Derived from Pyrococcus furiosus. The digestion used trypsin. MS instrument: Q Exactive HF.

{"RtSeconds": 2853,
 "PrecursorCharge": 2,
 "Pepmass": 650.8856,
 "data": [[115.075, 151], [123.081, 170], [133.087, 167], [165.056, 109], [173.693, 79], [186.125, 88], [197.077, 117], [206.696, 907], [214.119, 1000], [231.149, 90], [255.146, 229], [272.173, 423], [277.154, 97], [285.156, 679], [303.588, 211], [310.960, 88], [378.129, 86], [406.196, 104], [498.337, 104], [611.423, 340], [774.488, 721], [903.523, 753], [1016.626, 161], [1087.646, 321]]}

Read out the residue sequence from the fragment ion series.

Since the precursor at m/z 650.8856 has charge 2+, its neutral mass is 1299.757 Da.

y series, C-terminal end first, starting from the mass of water plus a proton (19.018):
y2 272.173: +253.155 = a gap (could be P + R, in either order)
y4 498.337: +226.164 = perhaps L/I + L/I
y5 611.423: +113.086 = L/I
y6 774.488: +163.065 = Y
y7 903.523: +129.035 = E
y8 1016.626: +113.103 = L/I
y9 1087.646: +71.020 = A
From: last y ion; to: whole peptide (MH+); difference: 213.12 = a gap (could be G + R, or N + V, in either order)

Take a proton (1.007) as the start and read the b series from the N-terminus:
b2 214.119: +213.112 = a gap (could be G + R, or N + V, in either order)
b3 285.156: +71.037 = A

These steps get as far as (213.112 Da)ALEYL(226.164 Da)(253.155 Da), leaving the gaps open. Mass does not tell L from I, so L stands for either.

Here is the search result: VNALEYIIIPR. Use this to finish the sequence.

The gap of 213.112 is VN, calculated 213.111.
The gap of 226.164 is II, calculated 226.168.
The gap of 253.155 is PR, calculated 253.154.
Calculated mass 1299.755 Da; observed 1299.757 Da.

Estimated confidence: secure, 99%
Fragment matches:
ion	m/z
b2	214.119
y7	903.523
y6	774.488
b3	285.156
y2	272.173
y5	611.423
y9	1087.646
y2-17	255.146
y8	1016.626
y4	498.337
internal-LEY	406.196
internal-YI	277.154
a2	186.125